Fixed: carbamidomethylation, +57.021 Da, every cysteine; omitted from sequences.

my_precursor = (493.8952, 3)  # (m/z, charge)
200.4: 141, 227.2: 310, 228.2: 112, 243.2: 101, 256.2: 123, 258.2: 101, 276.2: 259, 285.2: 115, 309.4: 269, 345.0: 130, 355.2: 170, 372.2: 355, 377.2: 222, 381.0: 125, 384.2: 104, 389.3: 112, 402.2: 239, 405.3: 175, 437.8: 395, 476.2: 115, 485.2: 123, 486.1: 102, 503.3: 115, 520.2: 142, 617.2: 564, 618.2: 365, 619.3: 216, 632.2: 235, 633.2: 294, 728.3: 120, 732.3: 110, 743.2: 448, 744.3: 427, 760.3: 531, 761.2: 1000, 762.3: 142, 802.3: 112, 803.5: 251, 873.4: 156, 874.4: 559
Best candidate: VFHFM(ox)GQPDETR
Est. probability: 99%
Theoretical neutral mass: 1478.6612 Da | Mass error: +1.7 ppm | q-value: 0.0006 | Species: Bacillus subtilis
Interpreted peaks: 276.2 (y2), 405.3 (y3), 520.2 (y4), 617.2 (y5), 802.3 (y7), 384.2 (b3), 258.2 (y2-H2O), 503.3 (y4-NH3 or a4)

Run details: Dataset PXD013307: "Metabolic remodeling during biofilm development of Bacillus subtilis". The sample analysed here came from Bacillus subtilis subsp. subtilis NCIB 3610 = ATCC 6051 = DSM 10. Time-resolved study of metabolic remodeling during pellicle biofilm development in Bacillus subtilis, combining metabolomics, transcriptomics and proteomics. Biofilm cells were sampled at time points from 8 to 32 hours of growth; these runs are proteomic analyses of late biofilm time points. Experimental condition: strain: NCIB 3610; material: pellicle biofilm cells; time: 32 h. Enzymatic digestion was performed using trypsin. MS2 fragmentation method: HCD. Expect fragment mass errors of up to 0.5 m/z.